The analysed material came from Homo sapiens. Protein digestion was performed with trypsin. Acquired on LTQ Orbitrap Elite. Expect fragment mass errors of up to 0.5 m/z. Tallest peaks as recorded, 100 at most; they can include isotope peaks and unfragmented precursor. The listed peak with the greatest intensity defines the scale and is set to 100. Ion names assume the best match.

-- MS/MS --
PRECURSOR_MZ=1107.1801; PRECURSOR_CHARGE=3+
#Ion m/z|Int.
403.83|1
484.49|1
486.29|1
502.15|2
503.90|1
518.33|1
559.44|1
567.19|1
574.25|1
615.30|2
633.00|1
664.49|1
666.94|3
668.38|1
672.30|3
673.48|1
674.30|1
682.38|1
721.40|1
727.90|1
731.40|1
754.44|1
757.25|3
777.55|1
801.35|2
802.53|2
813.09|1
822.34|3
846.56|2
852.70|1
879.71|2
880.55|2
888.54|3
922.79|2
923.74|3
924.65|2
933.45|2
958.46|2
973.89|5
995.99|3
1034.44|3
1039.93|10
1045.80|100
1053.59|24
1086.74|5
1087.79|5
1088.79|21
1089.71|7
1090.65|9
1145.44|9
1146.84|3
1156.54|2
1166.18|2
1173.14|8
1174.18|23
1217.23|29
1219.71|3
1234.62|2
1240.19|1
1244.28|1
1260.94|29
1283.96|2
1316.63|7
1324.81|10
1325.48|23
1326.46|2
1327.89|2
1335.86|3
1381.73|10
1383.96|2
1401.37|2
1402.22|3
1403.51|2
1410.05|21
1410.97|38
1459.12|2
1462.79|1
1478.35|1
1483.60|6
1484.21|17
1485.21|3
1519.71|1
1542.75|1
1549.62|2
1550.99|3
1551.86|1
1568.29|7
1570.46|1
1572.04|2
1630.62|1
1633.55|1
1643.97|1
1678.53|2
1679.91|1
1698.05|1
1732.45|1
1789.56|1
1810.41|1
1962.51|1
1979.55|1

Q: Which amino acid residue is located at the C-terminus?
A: That is arginine (R).

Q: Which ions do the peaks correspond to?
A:
m/z 672.30: b7
m/z 673.48: b7 M+1
m/z 888.54: b9
m/z 973.89: y17++
m/z 1145.44: b12
m/z 1173.14: y22++
m/z 1324.81: y25++
m/z 1410.05: y27++
m/z 1483.60: y28++

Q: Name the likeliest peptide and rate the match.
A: ADPAFGLESSGIAGTTSDEPER[+6.0201]IEESGNDEAR[+6.0201]
ID confidence: 99%
Could also be: nothing close